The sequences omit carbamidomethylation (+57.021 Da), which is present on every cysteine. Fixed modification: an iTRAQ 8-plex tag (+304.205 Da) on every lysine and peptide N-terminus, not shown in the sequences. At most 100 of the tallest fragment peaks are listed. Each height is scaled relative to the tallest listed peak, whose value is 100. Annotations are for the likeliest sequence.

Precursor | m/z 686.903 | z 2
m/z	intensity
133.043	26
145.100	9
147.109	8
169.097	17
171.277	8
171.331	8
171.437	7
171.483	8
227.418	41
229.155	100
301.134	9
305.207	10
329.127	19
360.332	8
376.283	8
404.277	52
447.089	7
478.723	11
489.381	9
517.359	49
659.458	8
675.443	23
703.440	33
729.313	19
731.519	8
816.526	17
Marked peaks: y2 229.155; b1 404.277; b2 517.359; b3 703.440; b4 816.526; a1 376.283; a3 675.443; int PA 169.097; int PAC 329.127; immonium C(cam) 133.043
Best candidate: VLWIPACPL
Chance of being right: 0.98
Other contenders: n/a
Mods: only the fixed ones
Monoisotopic mass: 1371.7891 Da
Matched intensity: 66%
Bond coverage: 5 of 8
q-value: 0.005
Measured neutral mass: 1371.791 Da
Order not fixed by the main ion series: P5-C7, P8-L9

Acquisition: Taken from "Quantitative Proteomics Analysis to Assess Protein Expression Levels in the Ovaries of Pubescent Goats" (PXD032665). Taxon: Capra hircus. Recorded for this sample: strain: Anhui white goat; material: ovary; itraq mix: prepubertal and pubertal ovaries. Proteins were digested with trypsin. Instrument = Q Exactive HF.